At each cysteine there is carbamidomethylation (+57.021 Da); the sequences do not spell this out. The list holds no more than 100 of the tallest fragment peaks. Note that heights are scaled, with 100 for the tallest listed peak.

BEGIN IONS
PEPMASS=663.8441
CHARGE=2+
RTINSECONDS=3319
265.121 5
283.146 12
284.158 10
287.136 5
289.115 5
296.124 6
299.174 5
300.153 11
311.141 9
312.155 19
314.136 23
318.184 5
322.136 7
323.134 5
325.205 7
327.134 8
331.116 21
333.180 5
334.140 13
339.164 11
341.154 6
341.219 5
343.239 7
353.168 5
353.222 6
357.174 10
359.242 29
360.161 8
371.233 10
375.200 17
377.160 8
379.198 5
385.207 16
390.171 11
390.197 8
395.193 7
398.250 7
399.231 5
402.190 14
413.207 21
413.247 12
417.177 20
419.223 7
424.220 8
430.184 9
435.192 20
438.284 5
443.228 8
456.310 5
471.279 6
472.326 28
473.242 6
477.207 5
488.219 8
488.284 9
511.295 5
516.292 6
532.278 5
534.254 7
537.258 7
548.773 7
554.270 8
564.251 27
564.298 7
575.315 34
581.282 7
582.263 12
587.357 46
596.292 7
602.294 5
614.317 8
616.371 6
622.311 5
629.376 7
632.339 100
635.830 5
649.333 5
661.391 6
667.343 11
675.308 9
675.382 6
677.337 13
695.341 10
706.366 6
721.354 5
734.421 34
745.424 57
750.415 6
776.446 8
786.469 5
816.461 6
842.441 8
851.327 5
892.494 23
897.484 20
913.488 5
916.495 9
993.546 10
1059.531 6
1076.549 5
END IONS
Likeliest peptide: GFETFLGSLEAR - 99%
Modified residues: none; Mass error: +9.1 ppm; Share of listed intensity explained: 34%; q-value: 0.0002; Source protein: Ubiquitin-like modifier-activating enzyme 5 (LOC123407784, A0A8I6YHZ7); Position in protein: 165-176; Neutral mass: 1325.674 Da; Order not fixed by the main ion series: G1-E3, E10-R12
Annotated peaks:
mz,ion
375.200,y3
488.284,y4
575.315,y5
632.339,y6
745.424,y7
892.494,y8
993.546,y9
334.140,b3
435.192,b4
582.263,b5
695.341,b6
614.317,y6-H2O
417.177,b4-H2O
564.251,b5-H2O
677.337,b6-H2O
318.184,int(FLG)
371.233,int(LGSL)

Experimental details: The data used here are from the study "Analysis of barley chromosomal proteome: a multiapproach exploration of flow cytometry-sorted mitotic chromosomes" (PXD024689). Species of origin: Hordeum vulgare. The study characterises the proteome of barley mitotic metaphase chromosomes purified by flow cytometric sorting, testing several nuclease-assisted protein extraction and peptide fractionation protocols. Enrichment of chromosomal proteins was assessed against the original root-tip homogenate and the chromosome-depleted fraction. Experimental condition: strain: Morex. Digest: trypsin. Spectra from maXis.